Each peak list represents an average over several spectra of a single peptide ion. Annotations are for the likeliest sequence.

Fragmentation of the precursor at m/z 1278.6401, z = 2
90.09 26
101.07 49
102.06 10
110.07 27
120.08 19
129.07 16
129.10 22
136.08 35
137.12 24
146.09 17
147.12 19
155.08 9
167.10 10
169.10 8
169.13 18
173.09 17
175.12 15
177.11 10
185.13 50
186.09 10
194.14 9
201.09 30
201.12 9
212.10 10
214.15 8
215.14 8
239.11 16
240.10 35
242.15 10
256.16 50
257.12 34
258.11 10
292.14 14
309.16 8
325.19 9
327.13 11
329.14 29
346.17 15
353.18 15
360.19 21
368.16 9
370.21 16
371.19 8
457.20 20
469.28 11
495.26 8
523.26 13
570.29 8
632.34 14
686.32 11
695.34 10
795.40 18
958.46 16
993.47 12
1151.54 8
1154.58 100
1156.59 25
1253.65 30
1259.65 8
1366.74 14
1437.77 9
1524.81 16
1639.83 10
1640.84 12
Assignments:
- 201.09: b2 +AE
- 329.14: b3 +Q
- 457.20: b4 +Q
- 570.29: b5 +L
- 1154.58: b20-NH3 2+
- 173.09: a2
- 360.19: int. PVY
- 370.21: int. QQL
- 523.26: int. PVYY
- 686.32: int. PVYYY
- 101.07: immonium Q
- 102.06: immonium E
- 136.08: immonium Y
Top hit: AEQQLDK[+57.0215]DSAIVPVYYYVNAR[+57.0215] - possible; else AEQQLDKD[+57.0215]SAIVPVYYYVNAR[+57.0215] - unlikely; else AEQQLD[+57.0215]KDSAIVPVYYYVNAR[+57.0215] - unlikely

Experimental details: Biological source: Escherichia coli. Fragmented by HCD.